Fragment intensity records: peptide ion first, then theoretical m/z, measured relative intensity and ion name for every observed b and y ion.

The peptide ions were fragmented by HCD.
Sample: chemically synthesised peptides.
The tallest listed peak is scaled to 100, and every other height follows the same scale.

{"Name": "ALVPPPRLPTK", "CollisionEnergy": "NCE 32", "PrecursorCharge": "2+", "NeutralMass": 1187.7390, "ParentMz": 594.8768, "ms2": [[147.113,2.2,"y1"],[185.128,34.2,"b2"],[284.197,5.3,"b3"],[345.213,1.1,"y3"],[356.229,1.5,"y6++"],[366.232,0.2,"b7++"],[381.250,0.5,"b4"],[404.756,22.8,"y7++"],[453.282,100.0,"y8++"],[458.297,0.3,"y4"],[502.816,3.8,"y9++"],[614.398,0.4,"y5"],[711.451,9.8,"y6"],[808.504,20.1,"y7"],[844.540,0.2,"b8"],[905.557,56.8,"y8"],[1004.625,2.0,"y9"]]}

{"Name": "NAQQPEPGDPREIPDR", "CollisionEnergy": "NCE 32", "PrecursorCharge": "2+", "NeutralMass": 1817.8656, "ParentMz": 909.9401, "ms2": [[175.119,41.8,"y1"],[186.087,6.4,"b2"],[314.146,22.4,"b3"],[387.199,7.9,"y3"],[442.204,23.6,"b4"],[500.283,6.8,"y4"],[576.294,22.1,"y10++"],[668.300,9.9,"b6"],[689.341,17.4,"y12++"],[882.479,100.0,"y7"],[937.401,20.4,"b9"],[1644.761,10.7,"b15"]]}

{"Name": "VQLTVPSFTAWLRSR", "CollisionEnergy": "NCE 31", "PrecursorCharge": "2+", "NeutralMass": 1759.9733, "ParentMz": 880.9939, "ms2": [[175.119,26.2,"y1"],[228.134,94.3,"b2"],[262.151,7.2,"y2"],[341.218,30.2,"b3"],[442.266,34.9,"b4"],[541.334,8.6,"b5"],[610.830,59.7,"y10++"],[660.365,13.2,"y11++"],[710.888,13.5,"y12++"],[767.430,22.3,"y13++"],[831.460,13.3,"y14++"],[872.488,68.6,"b8"],[889.500,7.8,"y7"],[1220.653,100.0,"y10"],[1319.722,8.9,"y11"],[1420.770,13.8,"y12"],[1586.869,4.5,"b14"]]}

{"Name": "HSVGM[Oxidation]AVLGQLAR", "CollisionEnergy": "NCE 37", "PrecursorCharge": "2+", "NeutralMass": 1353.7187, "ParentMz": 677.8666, "ms2": [[175.119,41.1,"y1"],[225.098,100.0,"b2"],[246.156,27.1,"y2"],[324.167,17.0,"b3"],[381.188,5.5,"b4"],[528.224,4.9,"b5"],[544.320,21.5,"y5"],[599.261,5.0,"b6"],[657.404,28.5,"y6"],[698.329,4.4,"b7"],[756.473,16.9,"y7"],[827.510,29.1,"y8"],[1031.567,12.3,"y10"],[1130.635,8.7,"y11"],[1217.667,10.4,"y12"]]}

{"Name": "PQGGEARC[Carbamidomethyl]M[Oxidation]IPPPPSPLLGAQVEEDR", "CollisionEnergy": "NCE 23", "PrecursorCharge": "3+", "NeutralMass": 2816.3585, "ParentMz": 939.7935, "ms2": [[175.119,3.6,"y1"],[226.119,11.4,"b2"],[283.140,0.8,"b3"],[290.146,2.5,"y2"],[419.188,1.8,"y3"],[469.204,1.4,"b5"],[502.208,6.3,"b9++"],[508.754,1.0,"y9++"],[548.231,2.0,"y4"],[558.750,23.5,"b10++"],[607.276,30.6,"b11++"],[613.822,8.0,"y11++"],[647.299,3.5,"y5"],[655.803,21.9,"b12++"],[696.342,1.7,"b7"],[704.329,11.5,"b13++"],[752.855,0.8,"b14++"],[754.391,21.1,"y14++"],[775.358,2.3,"y6"],[796.371,6.2,"b15++"],[802.918,15.5,"y15++"],[846.395,2.7,"y7"],[851.444,100.0,"y16++"],[901.440,3.6,"b17++"],[903.417,14.0,"y8"],[957.982,3.1,"b18++"],[1003.408,1.4,"b9"],[1016.501,4.9,"y9"],[1086.040,1.3,"b21++"],[1116.492,47.6,"b10"],[1129.585,0.9,"y10"],[1213.545,4.8,"b11"],[1226.638,10.6,"y11"],[1296.631,1.8,"y24++"],[1310.598,1.5,"b12"],[1313.670,3.3,"y12"],[1410.722,13.6,"y13"],[1507.775,12.1,"y14"],[1591.736,1.6,"b15"],[1604.828,7.8,"y15"],[1701.881,3.7,"y16"]]}